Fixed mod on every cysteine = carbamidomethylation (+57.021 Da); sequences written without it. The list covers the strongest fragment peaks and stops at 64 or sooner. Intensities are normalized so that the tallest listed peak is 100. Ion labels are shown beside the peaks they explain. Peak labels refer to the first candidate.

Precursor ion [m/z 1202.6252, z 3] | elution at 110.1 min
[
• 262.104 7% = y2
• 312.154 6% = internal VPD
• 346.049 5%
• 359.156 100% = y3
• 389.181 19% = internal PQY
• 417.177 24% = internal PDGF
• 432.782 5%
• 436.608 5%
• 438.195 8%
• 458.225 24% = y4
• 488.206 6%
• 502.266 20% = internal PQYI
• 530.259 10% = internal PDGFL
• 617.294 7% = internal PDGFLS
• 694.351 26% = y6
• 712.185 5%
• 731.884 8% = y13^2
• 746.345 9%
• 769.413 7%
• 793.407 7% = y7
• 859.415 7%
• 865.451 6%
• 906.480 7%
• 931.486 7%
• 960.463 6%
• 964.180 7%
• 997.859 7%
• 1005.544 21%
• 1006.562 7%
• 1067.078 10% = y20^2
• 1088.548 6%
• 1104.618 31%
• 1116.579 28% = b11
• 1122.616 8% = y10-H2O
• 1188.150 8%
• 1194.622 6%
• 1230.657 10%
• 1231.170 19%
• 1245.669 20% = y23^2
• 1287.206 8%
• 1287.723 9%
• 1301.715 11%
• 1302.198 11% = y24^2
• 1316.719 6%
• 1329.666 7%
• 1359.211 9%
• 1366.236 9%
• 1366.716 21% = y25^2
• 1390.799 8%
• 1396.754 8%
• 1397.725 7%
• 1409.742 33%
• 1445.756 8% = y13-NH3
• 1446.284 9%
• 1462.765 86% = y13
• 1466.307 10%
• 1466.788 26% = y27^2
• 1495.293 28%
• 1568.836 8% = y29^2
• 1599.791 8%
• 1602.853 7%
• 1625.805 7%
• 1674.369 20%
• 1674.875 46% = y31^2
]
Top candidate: ASVPDGFLSELTQQLAQ(+0.98)ATGKPPQYIAVHVVPDQ
Probability: 55%
Runners-up: ASVPDGFLSELTQQLAQATGKPPQYIAVHVVPDQ picked at isotope +1, probability 20%; ASVPDGFLSELTQQ(+0.98)LAQATGKPPQYIAVHVVPDQ, probability 5%; ASVPDGFLSELTQ(+0.98)QLAQATGKPPQYIAVHVVPDQ, probability 5%
Source protein: Macrophage migration inhibitory factor (MIF, P14174); Organism: Homo sapiens

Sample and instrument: This sample is of Homo sapiens origin. Experimental condition: material: lung tissue; clinical group: adjacent non-malignant lung tissue; method: nanoLC-MS/MS, Q Exactive Plus, data-dependent, label-free. Fragmentation: HCD.